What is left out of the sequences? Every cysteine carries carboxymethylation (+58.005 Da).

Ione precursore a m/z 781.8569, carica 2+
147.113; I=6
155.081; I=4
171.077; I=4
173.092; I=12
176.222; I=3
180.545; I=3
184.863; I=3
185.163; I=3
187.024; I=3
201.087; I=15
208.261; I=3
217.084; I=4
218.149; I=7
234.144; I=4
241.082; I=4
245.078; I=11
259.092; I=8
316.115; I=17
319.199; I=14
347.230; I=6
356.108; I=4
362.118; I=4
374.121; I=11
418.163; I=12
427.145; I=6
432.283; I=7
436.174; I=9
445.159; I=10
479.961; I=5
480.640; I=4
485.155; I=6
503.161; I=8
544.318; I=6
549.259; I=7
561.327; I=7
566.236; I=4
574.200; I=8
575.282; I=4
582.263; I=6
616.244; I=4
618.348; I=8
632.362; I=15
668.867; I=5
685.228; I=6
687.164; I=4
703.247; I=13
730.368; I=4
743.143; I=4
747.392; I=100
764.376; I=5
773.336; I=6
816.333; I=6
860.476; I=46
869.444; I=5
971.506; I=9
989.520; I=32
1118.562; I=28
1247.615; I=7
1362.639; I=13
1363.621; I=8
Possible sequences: {"AEDEEEIN[Deamidated]AELTAK": 0.99}
Molecular formula: C64H103N15O30
Monoisotopic mass: 1561.6995 Da
Share of listed intensity explained: 75%
Cleavages seen: 12 of 13
Precursor neutral mass: 1561.699 Da
Order not shown by the fragments: A1-E2
Marked peaks: 747.392 y7+ | 860.476 y8+ | 989.520 y9+ | 1118.562 y10+ | 316.115 b3+ | 201.087 b2+ | 632.362 y6+ | 319.199 y3+ | 1362.639 y12+ | 703.247 b6+ | 173.092 a2+ | 245.078 int(ED) | 374.121 int(EDE) | 445.159 b4+ | 971.506 y9-H2O+ | 574.200 b5+ | 503.161 int(EDEE) | 259.092 int(EE) | 432.283 y4+ | 218.149 y2+ | 1247.615 y11+ | 561.327 y5+ | 147.113 y1+ | 773.336 parent-NH3++ | 685.228 b6-H2O+ | 816.333 b7+ | 427.145 b4-H2O+ | 241.082 int(EE-H2O) | 356.108 int(EDE-H2O) | 217.084 int(ED-CO) | 730.368 y7-NH3+

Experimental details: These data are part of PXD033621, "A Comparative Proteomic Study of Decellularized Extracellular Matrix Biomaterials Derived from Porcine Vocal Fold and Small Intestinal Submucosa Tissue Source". The biological material was derived from Sus scrofa. Experimental condition: material: vocal fold; treatment: native (not decellularized). Cleavage enzyme: trypsin. The instrument used was Orbitrap Fusion.